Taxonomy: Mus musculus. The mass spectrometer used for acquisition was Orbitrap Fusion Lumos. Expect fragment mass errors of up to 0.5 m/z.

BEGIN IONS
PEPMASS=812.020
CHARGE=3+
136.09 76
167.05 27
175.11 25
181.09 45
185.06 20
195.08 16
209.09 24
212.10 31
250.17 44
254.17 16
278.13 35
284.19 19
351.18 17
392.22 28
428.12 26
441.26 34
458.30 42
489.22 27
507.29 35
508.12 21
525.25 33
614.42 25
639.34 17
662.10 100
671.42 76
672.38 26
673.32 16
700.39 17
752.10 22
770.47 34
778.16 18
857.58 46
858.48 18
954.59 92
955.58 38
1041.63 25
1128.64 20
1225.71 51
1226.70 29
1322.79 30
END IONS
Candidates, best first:
  ES[Phospho]PAGTPNPT[Phospho]PPSSPSVGGVPWR: weak, 55%
  ESPAGT[Phospho]PNPT[Phospho]PPSSPSVGGVPWR: very weak, 35%
  ES[Phospho]PAGT[Phospho]PNPTPPSSPSVGGVPWR: very weak, 10%
Positional isomers that this scan does not fully resolve.
Protein: Serine/threonine-protein kinase BRSK2 (Brsk2, Q69Z98)
Protein positions: 455-477
Taxon: Mus musculus
Peaks accounted for (top candidate):
y13^2: 662.10
y9: 954.59
y6: 671.42
y12: 1225.71
y8: 857.58
y3: 458.30
y9 M+1: 955.58
y3-NH3: 441.26
y7: 770.47
b6-H3PO4: 525.25
y13: 1322.79
y12 M+1: 1226.70
y6 M+1: 672.38
y1: 175.11
y5: 614.42
y10: 1041.63
y15-H3PO4^2: 752.10
y11: 1128.64
y8 M+1: 858.48